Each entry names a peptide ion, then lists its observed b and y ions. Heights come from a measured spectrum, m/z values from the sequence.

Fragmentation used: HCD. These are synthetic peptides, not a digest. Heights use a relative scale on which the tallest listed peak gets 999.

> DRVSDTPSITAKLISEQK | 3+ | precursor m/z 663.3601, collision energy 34
674.310 <999> b6
858.395 <859> b8
573.263 <699> b5
717.414 <589> y6
491.246 <539> y4
604.330 <440> y5
147.113 <330> y1
971.479 <330> b9
1017.594 <330> y9
916.546 <320> y8
845.509 <310> y7
1143.564 <300> b11
275.171 <280> y2
692.875 <280> b13++
536.767 <230> b10++
509.301 <160> y9++
1072.527 <160> b10
429.701 <130> b8++
458.236 <130> b4
423.258 <120> y7++
337.659 <80> b6++
404.214 <80> y3
458.777 <80> y8++
272.135 <70> b2
657.885 <70> y12++
749.417 <60> b14++
565.843 <50> y10++
708.409 <50> y13++
857.455 <50> b16++
1130.678 <40> y10
371.204 <30> b3
792.933 <30> b15++
921.484 <30> b17++
1217.710 <30> y11
1271.659 <30> b12
486.243 <20> b9++
636.333 <20> b12++
809.438 <20> y15++

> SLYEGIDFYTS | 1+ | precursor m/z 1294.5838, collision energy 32
550.251 <999> b5
364.187 <917> b3
201.123 <740> b2
493.229 <529> b4
778.362 <353> b7
663.335 <306> b6
207.098 <141> y2
517.229 <141> y4
370.161 <129> y3
925.430 <106> b8

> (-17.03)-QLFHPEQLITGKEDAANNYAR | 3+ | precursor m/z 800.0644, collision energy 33
1023.449 <999> y9
509.251 <989> b4
779.379 <869> y7
894.406 <859> y8
863.405 <849> b7
976.489 <829> b8
1309.613 <629> y12
945.471 <549> y17++
708.342 <529> y6
1208.565 <440> y11
175.119 <320> y1
637.305 <320> y5
1089.573 <320> b9
735.346 <260> b6
655.310 <180> y12++
604.786 <170> y11++
1422.697 <150> y13
523.262 <140> y4
576.276 <140> y10++
1151.544 <130> y10
409.219 <110> y3
246.156 <100> y2
832.424 <100> y15++
1190.620 <100> b10
752.893 <80> b13++
432.206 <70> b7++
595.814 <70> b10++
810.407 <70> b14++
896.945 <70> y16++
1247.642 <70> b11
711.852 <60> y13++
768.394 <60> y14++
606.303 <50> b5
225.123 <40> b2
372.192 <30> b3
488.748 <30> b8++
512.228 <20> y9++

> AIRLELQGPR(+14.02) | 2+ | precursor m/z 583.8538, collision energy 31
584.352 <999> y5
583.356 <460> b5
826.478 <50> y7
341.230 <40> b3
713.394 <30> y6
824.499 <30> b7
881.520 <30> b8
189.135 <20> y1
343.209 <20> y3
454.314 <20> b4
185.128 <10> b2
471.267 <10> y4
491.793 <10> y8++
696.440 <10> b6
978.573 <10> b9